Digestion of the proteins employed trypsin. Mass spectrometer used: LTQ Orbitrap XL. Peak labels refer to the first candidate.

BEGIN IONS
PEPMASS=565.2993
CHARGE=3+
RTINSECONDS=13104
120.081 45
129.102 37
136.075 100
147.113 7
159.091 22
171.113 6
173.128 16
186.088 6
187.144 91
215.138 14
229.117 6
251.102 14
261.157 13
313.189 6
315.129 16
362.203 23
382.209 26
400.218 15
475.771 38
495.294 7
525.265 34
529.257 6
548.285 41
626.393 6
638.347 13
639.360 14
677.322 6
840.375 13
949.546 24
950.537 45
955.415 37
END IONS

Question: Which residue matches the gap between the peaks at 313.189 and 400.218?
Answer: For a gap of 87.029, the match is serine (S), with residue mass 87.032.

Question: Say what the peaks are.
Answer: y1 = 147.11, y2 = 261.16, y3 = 362.20, y4 = 548.29, y5 = 677.32, y6 = 840.38, y7 = 955.42, b3 = 313.19, b4 = 400.22, b6 = 626.39, y1-18 = 129.10, b4-18 = 382.21, b5-18 = 495.29, int LD = 229.12, immonium Y = 136.08, immonium W = 159.09

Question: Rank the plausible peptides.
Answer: QALSLLLDYEWTNK, probability 0.99